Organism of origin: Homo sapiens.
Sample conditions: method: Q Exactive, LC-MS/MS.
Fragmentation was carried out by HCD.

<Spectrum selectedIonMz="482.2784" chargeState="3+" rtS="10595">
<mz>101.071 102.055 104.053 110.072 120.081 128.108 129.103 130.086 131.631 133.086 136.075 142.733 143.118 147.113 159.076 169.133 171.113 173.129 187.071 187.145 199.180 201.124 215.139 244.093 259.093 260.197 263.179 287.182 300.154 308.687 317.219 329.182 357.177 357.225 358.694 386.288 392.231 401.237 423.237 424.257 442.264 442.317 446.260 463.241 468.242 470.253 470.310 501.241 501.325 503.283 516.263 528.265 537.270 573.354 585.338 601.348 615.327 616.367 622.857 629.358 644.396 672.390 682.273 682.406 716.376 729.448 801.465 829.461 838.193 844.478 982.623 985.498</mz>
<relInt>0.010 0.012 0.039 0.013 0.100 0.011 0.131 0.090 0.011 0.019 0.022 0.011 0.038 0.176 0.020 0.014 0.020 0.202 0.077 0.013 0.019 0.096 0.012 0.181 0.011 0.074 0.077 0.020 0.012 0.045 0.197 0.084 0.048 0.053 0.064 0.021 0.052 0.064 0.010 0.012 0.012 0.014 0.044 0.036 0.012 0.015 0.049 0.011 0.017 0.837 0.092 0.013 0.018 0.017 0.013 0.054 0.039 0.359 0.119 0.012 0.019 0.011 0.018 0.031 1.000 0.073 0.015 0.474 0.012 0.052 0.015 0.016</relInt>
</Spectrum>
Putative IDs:
1) TVRLMDLLGEGLK	99%
PTMs: none
Precursor error: +1.0 ppm
Explained intensity: 85%
From protein: Arginine--tRNA ligase, cytoplasmic (RARS1, P54136)
Protein positions: 459-471
Order taken from the database: none
Fragment ions:
- immonium E, 102.055
- immonium M, 104.053
- y(1)-H2O, 129.103
- y(1)-NH3, 130.086
- internal LG-CO, 143.118
- y(1), 147.113
- internal GE-CO, 159.076
- internal LG, 171.113
- a(2), 173.129
- internal GE, 187.071
- b(2), 201.124
- internal GEG, 244.093
- y(2), 260.197
- internal LGE, 300.154
- y(6) 2+, 308.687
- y(3), 317.219
- internal LGEG, 357.177
- b(3), 357.225
- b(6) 2+, 358.694
- internal RLM, 401.237
- a(4), 442.317
- y(4), 446.260
- b(4), 470.310
- y(5), 503.283
- internal RLMD, 516.263
- a(5), 573.354
- b(5), 601.348
- y(6), 616.367
- y(11) 2+, 622.857
- y(12) 2+, 672.390
- b(6), 716.376
- y(7), 729.448
- a(7), 801.465
- b(7), 829.461
- y(8), 844.478